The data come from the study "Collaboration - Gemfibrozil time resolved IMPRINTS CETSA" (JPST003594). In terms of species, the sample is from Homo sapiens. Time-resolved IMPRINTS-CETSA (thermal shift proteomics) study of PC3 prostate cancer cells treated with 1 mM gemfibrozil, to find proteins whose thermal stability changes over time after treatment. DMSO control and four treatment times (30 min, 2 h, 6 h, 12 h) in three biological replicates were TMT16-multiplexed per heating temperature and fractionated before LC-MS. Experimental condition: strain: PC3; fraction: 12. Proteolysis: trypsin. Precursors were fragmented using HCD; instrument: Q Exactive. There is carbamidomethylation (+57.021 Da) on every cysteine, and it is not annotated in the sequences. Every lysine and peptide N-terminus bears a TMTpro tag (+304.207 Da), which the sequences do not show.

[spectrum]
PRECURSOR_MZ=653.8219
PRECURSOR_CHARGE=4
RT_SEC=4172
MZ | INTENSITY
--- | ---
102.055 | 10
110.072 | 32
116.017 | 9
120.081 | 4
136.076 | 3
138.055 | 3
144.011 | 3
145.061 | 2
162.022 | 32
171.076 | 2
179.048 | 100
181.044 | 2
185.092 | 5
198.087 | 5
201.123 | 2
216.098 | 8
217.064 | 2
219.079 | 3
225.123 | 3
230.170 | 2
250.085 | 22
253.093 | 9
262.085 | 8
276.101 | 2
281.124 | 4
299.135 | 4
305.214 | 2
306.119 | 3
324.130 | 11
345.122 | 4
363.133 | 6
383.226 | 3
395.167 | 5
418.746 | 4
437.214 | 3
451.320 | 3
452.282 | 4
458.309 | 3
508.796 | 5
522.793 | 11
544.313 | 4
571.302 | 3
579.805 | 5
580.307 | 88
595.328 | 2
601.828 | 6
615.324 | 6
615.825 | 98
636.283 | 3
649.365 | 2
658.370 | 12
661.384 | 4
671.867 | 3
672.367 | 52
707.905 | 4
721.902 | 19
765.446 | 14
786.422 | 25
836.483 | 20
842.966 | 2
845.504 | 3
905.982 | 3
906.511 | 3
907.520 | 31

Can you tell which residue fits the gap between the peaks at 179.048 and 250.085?
Taking the difference yields 71.037, in agreement with alanine (A), residue mass 71.037.

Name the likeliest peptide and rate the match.
FEALAAHDALVELSGAM(ox)NTTAC (0.99)

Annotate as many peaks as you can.
E immonium = 102.055 | H immonium = 110.072 | F immonium = 120.081 | int(SG) = 145.061 | y1 = 179.048 | int(NT-H2O) = 198.087 | int(LS) = 201.123 | int(NT) = 216.098 | int(AM(ox)) = 219.079 | y2 = 250.085 | int(HD) = 253.093 | int(M(ox)N) = 262.085 | int(GAM(ox)) = 276.101 | cleaved tag = 305.214 | int(AHD) = 324.130 | int(M(ox)NT-H2O) = 345.122 | int(M(ox)NT) = 363.133 | int(AAHD) = 395.167 | int(HDAL) = 437.214 | b1 = 452.282 | b7++ = 522.793 | b8-H2O++ = 571.302 | b8++ = 580.307 | b9++ = 615.825 | b10++ = 672.367 | b11++ = 721.902 | b4 = 765.446 | b12++ = 786.422 | b5 = 836.483 | b13++ = 842.966 | b15-H2O++ = 905.982 | b6 = 907.520

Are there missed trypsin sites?
The peptide contains none.

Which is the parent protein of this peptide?
Fumarate hydratase, mitochondrial (FH, P07954), residues 312 to 333.